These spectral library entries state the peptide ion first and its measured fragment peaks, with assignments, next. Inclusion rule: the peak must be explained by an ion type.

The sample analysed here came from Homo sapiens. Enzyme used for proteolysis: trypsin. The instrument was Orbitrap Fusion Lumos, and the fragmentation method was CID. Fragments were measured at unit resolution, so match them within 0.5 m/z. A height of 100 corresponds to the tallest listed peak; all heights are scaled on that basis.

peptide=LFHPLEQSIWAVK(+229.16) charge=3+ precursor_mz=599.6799
1251.6: 3 b10
1066.6: 11 b9 13C
1065.6: 24 b9
952.5: 6 b8
733.4: 13 y4 13C
732.4: 36 y4
711.5: 65 b12 2+
702.4: 16 b12-H2O 2+
662.0: 100 b11 2+
652.8: 16 b11-H2O 2+
626.4: 49 b10 2+
617.5: 12 b10-H2O 2+
547.4: 7 y3 13C
546.4: 48 y3
533.4: 31 b9 2+
524.3: 16 b9-H2O 2+
476.3: 12 y2 13C
475.3: 76 y2
377.1: 10 y1 13C
376.2: 66 y1
366.8: 29 y4 2+
358.3: 9 y1-H2O
Confidence: confident, 99%

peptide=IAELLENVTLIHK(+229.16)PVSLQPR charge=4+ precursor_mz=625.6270
797.4: 5 y7 13C
796.5: 36 y7
772.8: 100 y18 3+
729.8: 38 y17 3+
692.1: 44 y16 3+
654.3: 41 y15 3+
646.0: 3 y9 2+
611.3: 10 y14 3+
427.3: 4 b4
314.2: 4 b3
185.1: 2 b2
Confidence: confident, 99%

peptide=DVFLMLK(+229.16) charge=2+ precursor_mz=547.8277
734.5: 4 y4 13C
733.5: 17 y4
720.4: 20 b6 13C
719.4: 64 b6
621.2: 6 y3 13C
620.4: 65 y3
607.1: 10 b5 13C
606.2: 46 b5
602.3: 2 y3-H2O
538.8: 26 precursor-H2O 2+
490.2: 17 y2 13C
489.3: 68 y2
476.3: 5 b4 13C
475.2: 45 b4
440.7: 32 y5 2+
377.2: 11 y1 13C
376.3: 100 y1
363.2: 2 b3 13C
362.1: 15 b3
215.0: 3 b2
Confidence: confident, 99%

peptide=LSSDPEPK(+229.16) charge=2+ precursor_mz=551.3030
901.4: 4 y6
814.4: 4 y5
700.3: 26 y4 13C
699.4: 100 y4
630.2: 6 b6 13C
629.3: 26 b6
611.3: 4 b6-H2O
602.4: 9 y3
542.3: 38 precursor-H2O 2+
474.2: 35 y2 13C
473.2: 81 y2
451.3: 11 y6 2+
404.1: 8 b4 13C
403.2: 38 b4
385.1: 14 b4-H2O
376.2: 8 y1
350.3: 52 y4 2+
288.1: 4 b3
201.1: 7 b2
Confidence: confident, 99%

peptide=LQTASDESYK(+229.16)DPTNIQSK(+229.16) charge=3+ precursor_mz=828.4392
1467.8: 16 b11
1132.7: 13 y8 13C
1131.6: 18 y8
1122.0: 100 y16 2+
1113.6: 8 y8-H2O
1071.3: 27 y15 2+
1054.4: 8 b17 2+
1035.9: 61 y14 2+
1017.7: 31 y7 13C
1016.6: 48 y7
1011.3: 41 b16 2+
999.6: 4 y7-NH3
992.3: 31 y13 2+
977.4: 5 b9-H2O
947.4: 60 b15 2+
934.8: 31 y12 2+
919.3: 8 y6
890.7: 15 b14 2+
870.3: 39 y11 2+
818.4: 13 y5
748.3: 33 y16 3+
745.2: 43 y9 2+ or b7
734.6: 46 b11 2+
705.4: 9 y4 13C
704.4: 25 y4
677.0: 14 b10 2+
592.4: 24 y3 13C
591.3: 78 y3
509.0: 46 y7 2+
464.3: 8 y2 13C
463.4: 41 y2
376.3: 16 y1
242.2: 5 b2
Confidence: confident, 99%